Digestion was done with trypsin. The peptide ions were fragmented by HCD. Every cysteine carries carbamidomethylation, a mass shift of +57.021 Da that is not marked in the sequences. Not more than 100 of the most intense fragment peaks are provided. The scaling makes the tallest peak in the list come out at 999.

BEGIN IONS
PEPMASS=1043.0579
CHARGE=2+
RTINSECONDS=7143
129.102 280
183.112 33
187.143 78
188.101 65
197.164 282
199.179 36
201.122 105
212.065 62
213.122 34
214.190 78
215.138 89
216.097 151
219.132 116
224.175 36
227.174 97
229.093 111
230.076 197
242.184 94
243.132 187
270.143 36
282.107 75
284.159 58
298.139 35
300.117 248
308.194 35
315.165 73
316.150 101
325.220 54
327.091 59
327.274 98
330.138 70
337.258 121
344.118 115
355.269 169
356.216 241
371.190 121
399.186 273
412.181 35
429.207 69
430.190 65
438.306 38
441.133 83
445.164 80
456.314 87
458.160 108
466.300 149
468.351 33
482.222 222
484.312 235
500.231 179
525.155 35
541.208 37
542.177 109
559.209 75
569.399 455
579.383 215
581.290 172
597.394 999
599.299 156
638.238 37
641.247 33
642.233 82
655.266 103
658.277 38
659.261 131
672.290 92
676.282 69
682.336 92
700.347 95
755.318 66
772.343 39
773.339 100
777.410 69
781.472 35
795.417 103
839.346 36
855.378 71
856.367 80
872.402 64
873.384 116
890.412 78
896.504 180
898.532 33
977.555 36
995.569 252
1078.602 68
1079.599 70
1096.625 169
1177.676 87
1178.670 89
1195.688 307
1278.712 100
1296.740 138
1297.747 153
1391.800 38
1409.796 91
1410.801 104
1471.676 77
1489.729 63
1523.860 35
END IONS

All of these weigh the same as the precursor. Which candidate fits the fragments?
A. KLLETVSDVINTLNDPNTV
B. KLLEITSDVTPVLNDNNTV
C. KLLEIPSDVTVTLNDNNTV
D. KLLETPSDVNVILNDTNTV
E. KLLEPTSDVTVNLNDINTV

KLLEIPSDVTVTLNDNNTV, option C.

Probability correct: 99%
Peak annotations: {"187.143": "internal TL-CO", "188.101": "internal NT-CO", "199.179": "internal LL-CO", "201.122": "y2-H2O", "214.190": "a2", "215.138": "internal TL", "216.097": "internal NT", "219.132": "y2", "224.175": "b2-H2O", "227.174": "internal LL", "229.093": "internal NN", "230.076": "internal ND", "242.184": "b2", "243.132": "internal LE", "282.107": "internal PSD-H2O", "300.117": "internal PSD", "315.165": "y3-H2O", "316.150": "y3-NH3", "327.274": "a3", "330.138": "internal NNT", "337.258": "b3-H2O", "344.118": "internal NDN", "355.269": "b3", "356.216": "internal LLE", "399.186": "internal PSDV", "429.207": "y4-H2O", "430.190": "y4-NH3", "445.164": "internal DNNT", "456.314": "a4", "458.160": "internal NDNN", "466.300": "b4-H2O", "484.312": "b4", "500.231": "internal PSDVT", "569.399": "a5", "579.383": "b5-H2O", "597.394": "b5", "599.299": "internal PSDVTV", "658.277": "y6-H2O", "659.261": "y6-NH3", "676.282": "y6", "772.343": "y7-NH3", "781.472": "b7", "872.402": "y8-H2O", "873.384": "y8-NH3", "890.412": "y8", "896.504": "b8", "977.555": "b9-H2O", "995.569": "b9", "1078.602": "b10-H2O", "1079.599": "b10-NH3", "1096.625": "b10", "1177.676": "b11-H2O", "1178.670": "b11-NH3", "1195.688": "b11", "1278.712": "b12-H2O", "1296.740": "b12", "1297.747": "b12 iso1", "1391.800": "b13-H2O", "1409.796": "b13", "1410.801": "b13 iso1", "1471.676": "y14-NH3", "1523.860": "b14"}